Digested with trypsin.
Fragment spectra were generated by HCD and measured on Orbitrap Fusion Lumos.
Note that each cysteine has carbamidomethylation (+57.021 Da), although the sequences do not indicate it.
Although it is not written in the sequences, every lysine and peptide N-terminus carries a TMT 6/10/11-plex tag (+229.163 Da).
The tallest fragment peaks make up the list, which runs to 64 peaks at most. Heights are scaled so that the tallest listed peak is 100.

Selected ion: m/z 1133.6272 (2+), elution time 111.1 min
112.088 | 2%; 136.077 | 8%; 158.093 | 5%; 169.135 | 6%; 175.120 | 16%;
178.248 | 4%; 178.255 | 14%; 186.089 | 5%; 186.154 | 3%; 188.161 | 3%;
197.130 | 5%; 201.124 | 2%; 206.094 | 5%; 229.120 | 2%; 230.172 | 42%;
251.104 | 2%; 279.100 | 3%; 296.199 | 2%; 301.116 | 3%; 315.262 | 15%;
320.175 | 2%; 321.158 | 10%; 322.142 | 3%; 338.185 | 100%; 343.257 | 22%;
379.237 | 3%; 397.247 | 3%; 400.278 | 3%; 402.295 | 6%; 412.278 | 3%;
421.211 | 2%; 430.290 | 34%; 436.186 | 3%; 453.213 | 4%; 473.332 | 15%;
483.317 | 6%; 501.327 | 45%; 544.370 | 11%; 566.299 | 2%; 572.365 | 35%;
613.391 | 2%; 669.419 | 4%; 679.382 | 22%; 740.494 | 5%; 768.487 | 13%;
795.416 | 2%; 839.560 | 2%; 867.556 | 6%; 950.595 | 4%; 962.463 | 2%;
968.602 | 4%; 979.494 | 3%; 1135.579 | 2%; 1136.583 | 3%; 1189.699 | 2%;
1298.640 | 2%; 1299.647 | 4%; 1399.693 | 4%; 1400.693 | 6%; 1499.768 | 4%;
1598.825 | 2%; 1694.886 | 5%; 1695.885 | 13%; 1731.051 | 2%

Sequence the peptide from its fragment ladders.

Neutral mass 2265.240 Da (precursor m/z 1133.6272, 2+).

The y ions, taken from the C-terminus, build up from water plus a proton (19.018):
y1 175.120: +156.102 = R
y2 338.185: +163.065 = Y
y3 453.213: +115.028 = D
y4 566.299: +113.086 = L/I
y5 679.382: +113.083 = L/I
y 979.494: +300.112 = perhaps H + Y, or N + W (order unknown)
y 1135.579: +156.085 = perhaps R, or G + V (order unknown)
y 1298.640: +163.061 = Y
y 1399.693: +101.053 = T
y 1694.886: +295.193 = a gap, left open
Spacing between the final y ion and MH+: 571.36 = perhaps R + W, after taking off the terminal +229.16 (order unknown)

Take a proton (1.007) as the start and read the b series from the N-terminus:
b1 343.257: +342.250 = L/I with the terminal +229.16
b2 430.290: +87.033 = S
b3 501.327: +71.037 = A
b4 572.365: +71.038 = A
b5 669.419: +97.054 = P
b6 768.487: +99.068 = V
b7 867.556: +99.069 = V
b8 968.602: +101.046 = T

Reading, N- to C-terminus: LSAAPVVTY(156.085 Da)(300.112 Da)LLDYR (unresolved stretches are given as masses). Any L could be I.

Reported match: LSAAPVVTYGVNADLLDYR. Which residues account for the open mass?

The gap of 156.085 is GV, calculated 156.090.
The gap of 300.112 is NAD, calculated 300.107.
Calculated mass 2265.221 Da; observed 2265.240 Da.

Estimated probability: 99%
Interpreted peaks: 112.088 -> imm(R-NH3); 136.077 -> imm(Y); 158.093 -> y1-NH3; 169.135 -> int. PV-CO; 175.120 -> y1; 186.089 -> int. NA; 197.130 -> int. PV; 201.124 -> int. VT; 229.120 -> int. DL; 230.172 -> whole tag; 251.104 -> int. DY-CO; 279.100 -> int. DY; 296.199 -> int. PVV; 301.116 -> int. NAD; 315.262 -> a1; 320.175 -> y2-H2O; 321.158 -> y2-NH3; 322.142 -> int. TYG; 338.185 -> y2; 343.257 -> b1; 397.247 -> int. PVVT; 402.295 -> a2; 412.278 -> b2-H2O; 421.211 -> int. VTYG; 430.290 -> b2; 436.186 -> y3-NH3; 453.213 -> y3; 473.332 -> a3; 483.317 -> b3-H2O; 501.327 -> b3; 544.370 -> a4; 566.299 -> y4; 572.365 -> b4; 669.419 -> b5; 679.382 -> y5; 740.494 -> a6; 768.487 -> b6; 839.560 -> a7; 867.556 -> b7; 950.595 -> b8-H2O; 962.463 -> y8-NH3; 968.602 -> b8; 979.494 -> y8; 1135.579 -> y10; 1298.640 -> y11; 1399.693 -> y12; 1400.693 -> y12 iso1; 1694.886 -> y15